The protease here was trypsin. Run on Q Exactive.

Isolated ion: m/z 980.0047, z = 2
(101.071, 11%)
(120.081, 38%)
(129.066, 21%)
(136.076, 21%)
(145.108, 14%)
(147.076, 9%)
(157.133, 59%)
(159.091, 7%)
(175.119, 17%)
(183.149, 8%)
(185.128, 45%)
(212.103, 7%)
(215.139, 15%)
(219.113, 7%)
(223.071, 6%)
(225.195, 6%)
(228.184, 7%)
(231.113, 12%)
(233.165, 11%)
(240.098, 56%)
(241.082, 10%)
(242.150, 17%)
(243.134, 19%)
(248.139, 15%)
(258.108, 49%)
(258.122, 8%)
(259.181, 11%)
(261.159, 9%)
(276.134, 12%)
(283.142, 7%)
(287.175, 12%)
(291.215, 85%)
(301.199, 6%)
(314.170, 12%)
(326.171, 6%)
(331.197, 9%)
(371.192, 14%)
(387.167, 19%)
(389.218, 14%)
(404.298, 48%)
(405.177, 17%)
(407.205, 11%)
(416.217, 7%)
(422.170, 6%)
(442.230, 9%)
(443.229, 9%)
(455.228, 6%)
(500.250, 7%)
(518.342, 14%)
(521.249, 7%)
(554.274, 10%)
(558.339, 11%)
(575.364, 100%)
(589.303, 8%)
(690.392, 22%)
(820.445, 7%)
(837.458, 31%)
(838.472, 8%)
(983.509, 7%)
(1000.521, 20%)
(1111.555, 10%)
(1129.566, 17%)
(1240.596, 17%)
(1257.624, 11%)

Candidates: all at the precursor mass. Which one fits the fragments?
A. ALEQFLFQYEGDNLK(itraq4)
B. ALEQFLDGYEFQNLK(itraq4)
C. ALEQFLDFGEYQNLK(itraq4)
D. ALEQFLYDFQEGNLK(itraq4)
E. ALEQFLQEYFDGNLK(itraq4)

(E)

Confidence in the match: secure
Identified fragments:
101.071,imm(Q)
120.081,imm(F)
136.076,imm(Y)
145.108,intact tag
157.133,a2
185.128,b2
215.139,int. LE-CO
233.165,int. FL-CO
240.098,int. EQ-H2O
242.150,int. LQ
243.134,int. LE
248.139,int. QF-CO
258.108,int. EQ
261.159,int. FL
276.134,int. QF
291.215,y1
314.170,b3
371.192,int. LEQ
387.167,int. EQF-H2O
389.218,int. QFL
404.298,y2
405.177,int. EQF
442.230,b4
518.342,y3
558.339,y4-NH3
575.364,y4
589.303,b5
690.392,y5
837.458,y6
1000.521,y7
1111.555,y8-H2O
1129.566,y8
1240.596,y9-NH3
1257.624,y9